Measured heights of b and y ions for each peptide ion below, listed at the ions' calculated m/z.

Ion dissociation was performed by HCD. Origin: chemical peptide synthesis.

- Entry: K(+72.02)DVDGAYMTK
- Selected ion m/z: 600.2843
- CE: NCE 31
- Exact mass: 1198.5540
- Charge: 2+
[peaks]
(147.113, 0.51) (y1)
(248.160, 0.45) (y2)
(316.150, 1.00) (b2)
(379.201, 0.30) (y3)
(393.179, 0.01) (y7²⁺)
(411.187, 0.05) (b7²⁺)
(415.219, 0.32) (b3)
(530.246, 0.10) (b4)
(542.264, 0.28) (y4)
(587.267, 0.01) (b5)
(613.301, 0.06) (y5)
(658.304, 0.02) (b6)
(670.323, 0.33) (y6)
(785.350, 0.57) (y7)
(821.368, 0.04) (b7)
(884.418, 0.76) (y8)
(952.408, 0.01) (b8)
(999.445, 0.49) (y9)
(1053.456, 0.01) (b9)

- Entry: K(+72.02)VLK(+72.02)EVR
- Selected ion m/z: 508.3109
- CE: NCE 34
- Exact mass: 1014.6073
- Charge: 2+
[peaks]
(175.119, 0.28) (y1)
(274.187, 0.18) (y2)
(300.192, 0.16) (b2)
(302.177, 0.06) (y4²⁺)
(358.719, 0.04) (y5²⁺)
(403.230, 0.10) (y3)
(413.276, 0.05) (b3)
(603.346, 0.24) (y4)
(716.430, 1.00) (y5)
(742.435, 0.02) (b5)
(815.499, 0.34) (y6)

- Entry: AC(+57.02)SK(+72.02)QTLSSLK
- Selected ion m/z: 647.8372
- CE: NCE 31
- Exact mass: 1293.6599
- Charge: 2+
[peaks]
(147.113, 0.34) (y1)
(260.197, 0.11) (y2)
(347.229, 0.21) (y3)
(374.668, 0.05) (b6²⁺)
(431.210, 0.01) (b7²⁺)
(434.261, 0.42) (y4)
(488.787, 0.11) (y8²⁺)
(519.223, 0.01) (b4)
(532.303, 0.05) (y9²⁺)
(547.345, 0.15) (y5)
(574.784, 0.01) (b10²⁺)
(612.319, 0.01) (y10²⁺)
(776.451, 0.52) (y7)
(861.413, 0.06) (b7)
(976.567, 0.41) (y8)
(1063.599, 1.00) (y9)

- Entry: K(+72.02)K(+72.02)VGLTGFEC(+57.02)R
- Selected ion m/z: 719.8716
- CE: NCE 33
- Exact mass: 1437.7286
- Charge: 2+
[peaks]
(175.119, 0.57) (y1)
(401.239, 1.00) (b2)
(500.308, 0.41) (b3)
(557.329, 0.07) (b4)
(611.261, 0.12) (y4)
(668.282, 0.18) (y5)
(670.413, 0.03) (b5)
(939.435, 0.33) (y8)

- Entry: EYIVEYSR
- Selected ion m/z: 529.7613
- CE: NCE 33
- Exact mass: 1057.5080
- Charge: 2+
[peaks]
(175.119, 0.24) (y1)
(262.151, 0.08) (y2)
(293.113, 0.24) (b2)
(327.166, 0.02) (y5²⁺)
(406.197, 0.03) (b3)
(425.214, 0.32) (y3)
(554.257, 0.69) (y4)
(653.325, 1.00) (y5)
(766.409, 0.52) (y6)
(929.473, 0.03) (y7)

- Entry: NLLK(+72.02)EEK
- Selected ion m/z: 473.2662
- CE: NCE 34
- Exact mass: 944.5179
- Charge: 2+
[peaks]
(147.113, 0.20) (y1)
(228.134, 0.22) (b2)
(276.155, 0.17) (y2)
(303.161, 0.02) (y4²⁺)
(341.218, 0.07) (b3)
(359.703, 0.04) (y5²⁺)
(405.198, 0.20) (y3)
(416.245, 0.02) (y6²⁺)
(605.314, 0.71) (y4)
(718.398, 1.00) (y5)
(831.482, 0.10) (y6)

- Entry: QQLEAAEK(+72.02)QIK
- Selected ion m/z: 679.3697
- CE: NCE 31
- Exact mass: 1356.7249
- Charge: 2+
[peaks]
(147.113, 1.00) (y1)
(257.124, 0.50) (b2)
(260.197, 0.17) (y2)
(388.255, 0.24) (y3)
(394.729, 0.03) (y6²⁺)
(485.746, 0.02) (b8²⁺)
(588.372, 0.42) (y4)
(641.325, 0.01) (b6)
(717.414, 0.10) (y5)
(788.451, 0.58) (y6)
(859.488, 0.40) (y7)
(988.531, 0.35) (y8)
(1098.543, 0.04) (b9)
(1101.615, 0.19) (y9)

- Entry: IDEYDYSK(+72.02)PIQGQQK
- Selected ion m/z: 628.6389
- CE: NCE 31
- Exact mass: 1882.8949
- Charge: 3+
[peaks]
(147.113, 0.17) (y1)
(229.118, 0.23) (b2)
(275.171, 0.05) (y2)
(358.161, 0.17) (b3)
(399.727, 0.27) (y7²⁺)
(403.230, 0.03) (y3)
(460.251, 0.29) (y4)
(499.785, 0.02) (y8²⁺)
(521.224, 0.08) (b4)
(543.301, 0.10) (y9²⁺)
(543.735, 0.03) (b8²⁺)
(588.310, 0.30) (y5)
(624.833, 0.03) (y10²⁺)
(636.251, 0.13) (b5)
(701.394, 0.06) (y6)
(712.833, 0.02) (b11²⁺)
(741.343, 0.02) (b12²⁺)
(798.447, 1.00) (y7)
(799.314, 0.06) (b6)
(828.399, 0.01) (y13²⁺)
(886.346, 0.05) (b7)
(1085.595, 0.07) (y9)
(1086.463, 0.03) (b8)